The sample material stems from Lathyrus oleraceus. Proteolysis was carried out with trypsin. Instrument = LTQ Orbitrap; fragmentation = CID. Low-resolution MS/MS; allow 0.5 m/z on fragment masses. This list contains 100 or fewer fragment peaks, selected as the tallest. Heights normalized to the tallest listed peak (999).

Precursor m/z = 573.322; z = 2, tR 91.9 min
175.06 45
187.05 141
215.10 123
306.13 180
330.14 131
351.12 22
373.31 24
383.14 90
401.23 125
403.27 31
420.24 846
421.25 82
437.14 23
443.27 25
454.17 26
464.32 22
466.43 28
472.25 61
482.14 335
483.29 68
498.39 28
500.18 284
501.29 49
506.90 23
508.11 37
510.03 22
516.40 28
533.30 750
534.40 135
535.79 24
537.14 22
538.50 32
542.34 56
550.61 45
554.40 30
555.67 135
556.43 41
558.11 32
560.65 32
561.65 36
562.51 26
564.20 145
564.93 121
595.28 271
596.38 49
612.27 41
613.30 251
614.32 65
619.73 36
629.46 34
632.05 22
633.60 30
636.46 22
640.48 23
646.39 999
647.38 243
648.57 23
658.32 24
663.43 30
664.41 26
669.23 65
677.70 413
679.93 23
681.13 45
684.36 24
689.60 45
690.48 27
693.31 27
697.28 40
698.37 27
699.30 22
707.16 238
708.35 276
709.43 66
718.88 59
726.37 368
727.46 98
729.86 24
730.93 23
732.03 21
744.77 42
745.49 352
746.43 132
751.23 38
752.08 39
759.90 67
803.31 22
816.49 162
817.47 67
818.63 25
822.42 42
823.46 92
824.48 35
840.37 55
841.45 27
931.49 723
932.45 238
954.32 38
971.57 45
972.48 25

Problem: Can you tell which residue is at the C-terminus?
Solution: Arginine, i.e. R.

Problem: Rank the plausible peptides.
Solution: {"TLDAVLLNMR": "secure"}

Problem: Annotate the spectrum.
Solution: y1 = 175.06; a2 = 187.05; b2 = 215.10; y2 = 306.13; b3 = 330.14; b4-H2O = 383.14; b4 = 401.23; y3 = 420.24; y3 isotope = 421.25; b5 = 500.18; b5 isotope = 501.29; y4 = 533.30; y4 isotope = 534.40; precursor-H2O 2+ = 564.20; b6-H2O = 595.28; b6-H2O isotope = 596.38; b6 = 613.30; b6 isotope = 614.32; y5 = 646.39; y5 isotope = 647.38; b7-H2O = 708.35; b7-H2O isotope = 709.43; b7 = 726.37; b7 isotope = 727.46; y6 = 745.49; y6 isotope = 746.43; y7 = 816.49; y7 isotope = 817.47; b8-H2O = 822.42; b8-NH3 = 823.46; b8-NH3 isotope = 824.48; y8 = 931.49; y8 isotope = 932.45; b9 = 971.57; b9 isotope = 972.48

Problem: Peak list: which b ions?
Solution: b2, b3, b4, b5, b6, b7 and b9.

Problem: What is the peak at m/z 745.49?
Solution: m/z: 745.49 | Ion: y6 | Description: the last 6 residues (VLLNMR), charge 1+

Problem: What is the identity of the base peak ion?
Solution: m/z 646.39 is labelled y5, which refers to the last 5 residues (LLNMR), charge 1+.